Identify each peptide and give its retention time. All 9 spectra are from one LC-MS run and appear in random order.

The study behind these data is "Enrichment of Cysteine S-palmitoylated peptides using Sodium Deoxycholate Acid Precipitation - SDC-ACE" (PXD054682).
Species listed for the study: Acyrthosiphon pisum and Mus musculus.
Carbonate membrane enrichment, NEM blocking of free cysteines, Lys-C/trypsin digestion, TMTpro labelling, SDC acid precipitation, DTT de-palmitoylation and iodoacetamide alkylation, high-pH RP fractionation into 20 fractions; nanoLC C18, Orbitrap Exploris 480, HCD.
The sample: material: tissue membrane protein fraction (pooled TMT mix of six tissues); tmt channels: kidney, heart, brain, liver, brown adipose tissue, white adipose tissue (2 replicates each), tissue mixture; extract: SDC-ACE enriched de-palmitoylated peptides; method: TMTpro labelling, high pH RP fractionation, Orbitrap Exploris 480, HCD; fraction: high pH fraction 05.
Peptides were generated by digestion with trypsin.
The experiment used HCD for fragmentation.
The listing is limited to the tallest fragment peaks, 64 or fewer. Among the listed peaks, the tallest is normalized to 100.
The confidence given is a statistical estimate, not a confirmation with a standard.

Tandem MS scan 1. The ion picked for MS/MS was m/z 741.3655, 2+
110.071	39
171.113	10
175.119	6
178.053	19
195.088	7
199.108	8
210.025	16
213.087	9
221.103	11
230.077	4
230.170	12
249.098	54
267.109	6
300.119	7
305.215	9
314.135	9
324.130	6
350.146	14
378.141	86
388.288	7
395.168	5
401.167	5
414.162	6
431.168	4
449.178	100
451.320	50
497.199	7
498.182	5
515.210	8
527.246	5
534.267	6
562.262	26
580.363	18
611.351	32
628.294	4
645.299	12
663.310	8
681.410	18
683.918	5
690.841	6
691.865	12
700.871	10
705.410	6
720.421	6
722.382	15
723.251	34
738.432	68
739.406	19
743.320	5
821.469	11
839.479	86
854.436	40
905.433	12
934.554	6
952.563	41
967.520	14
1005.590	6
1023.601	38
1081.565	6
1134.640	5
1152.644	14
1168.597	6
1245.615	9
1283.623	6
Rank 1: TPDSNLDQC[Carbamidomethyl]K[TMTpro]
Probability: 0.99
Fragment assignments: 171.113 a2, 199.108 b2, 300.119 int(PDS), 305.215 whole tag, 314.135 b3, 401.167 b4, 414.162 int(PDSN), 451.320 y1, 497.199 b5-H2O, 498.182 b5-NH3, 515.210 b5, 527.246 int(PDSNL), 611.351 y2, 628.294 b6, 690.841 y9 2+, 722.382 y3-NH3, 739.406 y3, 743.320 b7, 854.436 y4, 967.520 y5, 1081.565 y6, 1168.597 y7, 1283.623 y8
Elution time: 39.9 minutes

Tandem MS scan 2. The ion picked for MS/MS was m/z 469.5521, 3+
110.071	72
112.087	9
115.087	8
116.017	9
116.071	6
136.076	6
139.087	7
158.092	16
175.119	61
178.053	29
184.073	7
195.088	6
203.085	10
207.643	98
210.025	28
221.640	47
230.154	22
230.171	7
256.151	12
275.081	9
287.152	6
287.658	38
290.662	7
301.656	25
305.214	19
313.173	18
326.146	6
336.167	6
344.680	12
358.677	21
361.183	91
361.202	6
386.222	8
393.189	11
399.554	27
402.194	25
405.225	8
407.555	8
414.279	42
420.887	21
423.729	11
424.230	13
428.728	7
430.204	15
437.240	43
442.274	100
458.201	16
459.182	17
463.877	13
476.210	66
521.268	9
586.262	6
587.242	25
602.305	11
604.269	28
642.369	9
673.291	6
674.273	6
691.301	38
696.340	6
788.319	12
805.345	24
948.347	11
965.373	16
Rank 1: [TMTpro]-HC[Carbamidomethyl]NSQN[Deamidated]GER
Probability: 0.99
Fragment assignments: 110.071 Imm-H, 112.087 Imm-R-NH3, 158.092 y1-NH3, 175.119 y1, 221.640 b1 2+, 275.081 int(C[Carbamidomethyl]N), 301.656 b2 2+, 305.214 whole tag, 358.677 b3 2+, 361.183 y3, 393.189 b4-H2O 2+, 402.194 b4 2+, 414.279 a1, 442.274 b1, 458.201 y4-H2O, 459.182 y4-NH3, 463.877 p-NH3 3+, 476.210 y4, 586.262 y5-H2O, 587.242 y5-NH3, 602.305 b2, 604.269 y5, 673.291 y6-H2O, 674.273 y6-NH3, 691.301 y6, 788.319 y7-NH3, 805.345 y7, 948.347 y8-NH3, 965.373 y8
Elution time: 14.2 minutes

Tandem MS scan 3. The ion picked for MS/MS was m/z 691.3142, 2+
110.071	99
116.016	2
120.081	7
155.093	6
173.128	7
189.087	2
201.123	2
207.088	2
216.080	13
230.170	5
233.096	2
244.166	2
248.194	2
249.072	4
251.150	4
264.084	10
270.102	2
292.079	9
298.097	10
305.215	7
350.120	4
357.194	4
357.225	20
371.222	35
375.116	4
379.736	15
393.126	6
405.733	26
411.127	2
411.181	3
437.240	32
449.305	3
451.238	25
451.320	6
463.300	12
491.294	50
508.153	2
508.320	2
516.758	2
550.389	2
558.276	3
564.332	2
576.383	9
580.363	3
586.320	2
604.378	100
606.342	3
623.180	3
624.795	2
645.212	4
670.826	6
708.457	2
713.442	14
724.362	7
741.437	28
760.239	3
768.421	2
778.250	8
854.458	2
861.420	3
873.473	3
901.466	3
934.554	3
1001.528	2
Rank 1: [TMTpro]-WLHC[Carbamidomethyl]MTDD
Probability: 0.99
Fragment assignments: 110.071 Imm-H, 233.096 int(MT), 249.072 y2, 251.150 int(LH), 264.084 int(C[Carbamidomethyl]M-CO), 270.102 int(HC[Carbamidomethyl]-CO), 292.079 int(C[Carbamidomethyl]M), 298.097 int(HC[Carbamidomethyl]), 305.215 whole tag, 350.120 y3, 375.116 int(C[Carbamidomethyl]MT-H2O), 393.126 int(C[Carbamidomethyl]MT), 411.181 int(LHC[Carbamidomethyl]), 451.238 b4 2+, 463.300 a1, 491.294 b1, 508.153 int(C[Carbamidomethyl]MTD), 516.758 b5 2+, 558.276 b6-H2O 2+, 576.383 a2, 604.378 b2, 623.180 y5-H2O, 624.795 b7 2+, 713.442 a3, 741.437 b3, 760.239 y6-H2O, 778.250 y6, 873.473 a4, 901.466 b4
Elution time: 67.0 minutes

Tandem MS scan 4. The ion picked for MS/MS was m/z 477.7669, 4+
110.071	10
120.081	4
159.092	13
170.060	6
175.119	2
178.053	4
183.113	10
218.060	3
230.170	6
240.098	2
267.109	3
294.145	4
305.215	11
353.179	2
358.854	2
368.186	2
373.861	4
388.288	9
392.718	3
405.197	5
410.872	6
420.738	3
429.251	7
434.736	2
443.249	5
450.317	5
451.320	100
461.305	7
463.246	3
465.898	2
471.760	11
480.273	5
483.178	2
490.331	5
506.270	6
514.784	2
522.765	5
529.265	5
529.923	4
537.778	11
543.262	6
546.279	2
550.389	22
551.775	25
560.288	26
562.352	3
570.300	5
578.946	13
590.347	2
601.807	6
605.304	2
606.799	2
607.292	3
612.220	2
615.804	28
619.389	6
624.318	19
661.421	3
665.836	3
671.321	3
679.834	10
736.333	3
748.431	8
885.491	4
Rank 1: WK[TMTpro]EHGC[Carbamidomethyl]QQVK[TMTpro]
Probability: 0.99
Fragment assignments: 110.071 Imm-H, 159.092 Imm-W, 218.060 int(GC[Carbamidomethyl]), 267.109 int(EH), 305.215 whole tag, 368.186 b6 3+, 410.872 b7 3+, 434.736 b4-NH3 2+, 443.249 b4 2+, 451.320 y1, 463.246 b5-NH3 2+, 471.760 b5 2+, 483.178 int(HGC[Carbamidomethyl]Q), 543.262 b6-NH3 2+, 550.389 y2, 551.775 b6 2+, 562.352 int(K[TMTpro]E), 606.799 b7-H2O 2+, 607.292 b7-NH3 2+, 615.804 b7 2+, 619.389 b2, 661.421 y3-NH3, 671.321 b8-NH3 2+, 679.834 b8 2+, 748.431 b3, 885.491 b4
Elution time: 37.9 minutes

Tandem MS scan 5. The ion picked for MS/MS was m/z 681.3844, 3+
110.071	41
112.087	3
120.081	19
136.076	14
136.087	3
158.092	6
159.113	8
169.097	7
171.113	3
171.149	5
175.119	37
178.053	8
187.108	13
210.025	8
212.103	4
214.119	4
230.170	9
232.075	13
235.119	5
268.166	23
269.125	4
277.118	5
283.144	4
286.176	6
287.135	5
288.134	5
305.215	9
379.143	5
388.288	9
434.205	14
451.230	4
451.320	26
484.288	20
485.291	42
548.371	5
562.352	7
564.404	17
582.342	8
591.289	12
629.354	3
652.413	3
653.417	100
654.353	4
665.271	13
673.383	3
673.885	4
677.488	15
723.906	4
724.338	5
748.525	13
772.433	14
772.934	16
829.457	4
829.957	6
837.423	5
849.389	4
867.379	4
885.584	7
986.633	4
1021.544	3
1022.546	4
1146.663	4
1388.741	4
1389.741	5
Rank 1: VSVVNPTAQC[Carbamidomethyl]THALLK[TMTpro]
Probability: 0.99
Fragment assignments: 110.071 Imm-H, 159.113 a2, 169.097 b2-H2O, 187.108 b2, 268.166 b3-H2O, 286.176 b3, 305.215 whole tag, 451.320 y1, 564.404 y2, 629.354 y8-NH3 2+, 673.383 y9 2+, 673.885 y9 2+ iso1, 677.488 y3, 723.906 y10 2+, 748.525 y4, 772.433 y11 2+, 772.934 y11 2+ iso1, 829.457 y12 2+, 829.957 y12 2+ iso1, 885.584 y5, 986.633 y6, 1146.663 y7
Elution time: 61.5 minutes

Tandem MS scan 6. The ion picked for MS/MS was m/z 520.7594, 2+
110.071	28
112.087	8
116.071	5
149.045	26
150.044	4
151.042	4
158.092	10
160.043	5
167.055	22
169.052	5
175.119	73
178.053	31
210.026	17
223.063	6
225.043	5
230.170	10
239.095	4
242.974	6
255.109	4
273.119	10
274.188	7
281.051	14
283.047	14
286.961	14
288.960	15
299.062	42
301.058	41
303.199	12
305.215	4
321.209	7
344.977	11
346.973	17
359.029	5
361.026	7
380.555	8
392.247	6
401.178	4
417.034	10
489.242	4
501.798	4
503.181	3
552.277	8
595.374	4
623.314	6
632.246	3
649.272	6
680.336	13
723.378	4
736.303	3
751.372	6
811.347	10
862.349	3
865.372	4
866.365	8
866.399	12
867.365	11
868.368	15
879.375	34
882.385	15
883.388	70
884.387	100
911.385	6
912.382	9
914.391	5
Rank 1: [TMTpro]-SC[Carbamidomethyl]AGADR
Probability: 0.99
Fragment assignments: 112.087 Imm-R-NH3, 158.092 y1-NH3, 175.119 y1, 273.119 y2-NH3, 305.215 whole tag, 392.247 b1, 401.178 y4-NH3, 489.242 y5, 552.277 b2, 623.314 b3, 632.246 y6-NH3, 649.272 y6, 680.336 b4, 723.378 a5, 751.372 b5, 866.399 b6
Elution time: 21.2 minutes

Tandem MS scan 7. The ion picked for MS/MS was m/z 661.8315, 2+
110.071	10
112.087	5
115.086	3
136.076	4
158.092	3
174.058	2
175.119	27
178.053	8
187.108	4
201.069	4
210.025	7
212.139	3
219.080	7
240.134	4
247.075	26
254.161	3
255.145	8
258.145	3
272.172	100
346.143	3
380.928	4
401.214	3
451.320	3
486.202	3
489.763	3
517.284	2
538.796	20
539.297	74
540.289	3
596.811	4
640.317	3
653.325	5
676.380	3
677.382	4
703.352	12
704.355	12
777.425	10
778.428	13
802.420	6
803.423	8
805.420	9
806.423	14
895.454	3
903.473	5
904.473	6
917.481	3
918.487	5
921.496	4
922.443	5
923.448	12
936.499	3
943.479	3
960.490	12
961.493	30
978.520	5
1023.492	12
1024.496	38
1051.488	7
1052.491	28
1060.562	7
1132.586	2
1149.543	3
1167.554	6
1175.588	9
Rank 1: MDVGTVYREPR
Probability: 0.99
Fragment assignments: 112.087 Imm-R-NH3, 136.076 Imm-Y, 158.092 y1-NH3, 175.119 y1, 219.080 a2, 240.134 int(VGT-H2O), 247.075 b2, 254.161 y2-H2O, 255.145 y2-NH3, 258.145 int(VGT), 272.172 y2, 346.143 b3, 401.214 y3, 486.202 b5-H2O, 538.796 y9 2+, 540.289 y4-NH3, 703.352 y5-NH3, 802.420 y6-NH3, 903.473 y7-NH3, 922.443 b8, 960.490 y8-NH3, 1023.492 a9, 1051.488 b9
Elution time: 43.6 minutes

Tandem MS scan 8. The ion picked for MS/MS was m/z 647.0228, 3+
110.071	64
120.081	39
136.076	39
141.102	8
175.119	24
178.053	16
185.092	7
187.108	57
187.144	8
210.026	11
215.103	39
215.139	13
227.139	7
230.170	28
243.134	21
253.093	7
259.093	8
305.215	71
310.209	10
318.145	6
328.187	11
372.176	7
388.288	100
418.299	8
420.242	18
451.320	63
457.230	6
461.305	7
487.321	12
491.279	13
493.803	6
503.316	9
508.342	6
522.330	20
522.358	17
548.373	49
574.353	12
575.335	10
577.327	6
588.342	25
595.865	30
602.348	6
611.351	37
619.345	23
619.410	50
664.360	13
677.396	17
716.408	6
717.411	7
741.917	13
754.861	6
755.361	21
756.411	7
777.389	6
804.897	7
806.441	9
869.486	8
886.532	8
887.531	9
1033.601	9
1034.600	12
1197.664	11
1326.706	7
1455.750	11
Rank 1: DVIEEYFK[TMTpro]C[Carbamidomethyl]K[TMTpro]
Probability: 0.99
Fragment assignments: 120.081 Imm-F, 136.076 Imm-Y, 187.108 a2, 215.103 b2, 305.215 whole tag, 328.187 b3, 372.176 int(IEE), 451.320 y1, 457.230 b4, 522.330 y3 2+, 595.865 y4 2+, 611.351 y2, 677.396 y5 2+, 741.917 y6 2+, 806.441 y7 2+
Elution time: 75.1 minutes

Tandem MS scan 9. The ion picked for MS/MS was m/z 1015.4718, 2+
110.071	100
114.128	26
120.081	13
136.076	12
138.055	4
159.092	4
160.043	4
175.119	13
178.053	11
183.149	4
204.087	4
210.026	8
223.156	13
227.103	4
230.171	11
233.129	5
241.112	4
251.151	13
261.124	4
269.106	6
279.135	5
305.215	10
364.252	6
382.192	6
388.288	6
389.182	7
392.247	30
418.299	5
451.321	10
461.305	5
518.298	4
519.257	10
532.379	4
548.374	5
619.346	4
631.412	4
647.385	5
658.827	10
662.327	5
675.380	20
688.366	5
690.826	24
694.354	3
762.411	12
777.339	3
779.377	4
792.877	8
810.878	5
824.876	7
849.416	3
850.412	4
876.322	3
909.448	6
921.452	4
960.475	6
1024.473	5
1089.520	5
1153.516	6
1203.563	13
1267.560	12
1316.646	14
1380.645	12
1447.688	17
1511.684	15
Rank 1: [TMTpro]-SPWSM[Oxidation]DENLMHISY
Probability: 0.99
Fragment assignments: 110.071 Imm-H, 136.076 Imm-Y, 159.092 Imm-W, 223.156 int(HI-CO), 241.112 int(MH-CO), 251.151 int(HI), 269.106 int(MH), 305.215 whole tag, 364.252 a1, 382.192 int(LMH), 392.247 b1, 461.305 a2, 519.257 y4, 647.385 a3, 675.380 b3, 762.411 b4, 824.876 b11 2+, 909.448 b5, 960.475 b6-CH4SO, 1024.473 b6, 1089.520 b7-CH4SO, 1153.516 b7, 1203.563 b8-CH4SO, 1267.560 b8, 1316.646 b9-CH4SO, 1380.645 b9, 1447.688 b10-CH4SO, 1511.684 b10
Elution time: 83.3 minutes